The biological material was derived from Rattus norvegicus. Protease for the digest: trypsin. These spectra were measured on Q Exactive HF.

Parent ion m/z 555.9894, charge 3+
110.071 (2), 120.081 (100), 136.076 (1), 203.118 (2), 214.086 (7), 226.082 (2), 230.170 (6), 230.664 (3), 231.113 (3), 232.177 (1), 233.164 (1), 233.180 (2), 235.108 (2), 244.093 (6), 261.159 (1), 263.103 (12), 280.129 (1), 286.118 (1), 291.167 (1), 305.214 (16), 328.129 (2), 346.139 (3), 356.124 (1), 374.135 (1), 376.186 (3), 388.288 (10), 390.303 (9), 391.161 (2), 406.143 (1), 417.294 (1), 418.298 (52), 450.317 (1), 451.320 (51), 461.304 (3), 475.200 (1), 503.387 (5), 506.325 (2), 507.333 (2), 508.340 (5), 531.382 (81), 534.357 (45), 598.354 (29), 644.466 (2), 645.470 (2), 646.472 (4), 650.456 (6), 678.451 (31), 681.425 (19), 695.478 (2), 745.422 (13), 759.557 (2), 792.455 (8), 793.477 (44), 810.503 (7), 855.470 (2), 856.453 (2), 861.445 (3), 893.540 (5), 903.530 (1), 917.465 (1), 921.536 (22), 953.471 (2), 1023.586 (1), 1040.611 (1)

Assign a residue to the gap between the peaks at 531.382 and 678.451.
Delta = 147.069; match: phenylalanine (F) (residue mass 147.068).

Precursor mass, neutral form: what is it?
1664.946 Da, from (m/z − 1.00728) × 3.

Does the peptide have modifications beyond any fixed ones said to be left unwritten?
Yes, the peptide carries a TMTpro tag on the N-terminus, oxidation on M7 and a TMTpro tag on K8.

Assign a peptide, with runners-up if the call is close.
[+304.2071]-LLFDQFM[+15.9949]K[+304.2071], probability 99%

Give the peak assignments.
120.08: Imm-F
233.16: LF-CO internal
235.11: FD-CO internal
244.09: DQ internal
261.16: LF internal
263.10: FD internal
291.17: y2-NH3++
305.21: whole tag
376.19: LFD internal
390.30: a1+
391.16: FDQ internal
418.30: b1+
451.32: y1+
503.39: a2+
531.38: b2+
534.36: y2-CH4SO+
598.35: y2+
650.46: a3+
678.45: b3+
681.43: y3-CH4SO+
745.42: y3+
793.48: b4+
855.47: y4-H2O+
856.45: y4-NH3+
893.54: a5+
903.53: b5-H2O+
921.54: b5+

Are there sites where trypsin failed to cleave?
Missed sites: 0.

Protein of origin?
Acyl-coenzyme A thioesterase THEM4 (Them4, Q566R0), residues 50 to 57.

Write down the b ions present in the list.
b1, b2, b3, b4 and b5.

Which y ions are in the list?
y1, y2 and y3.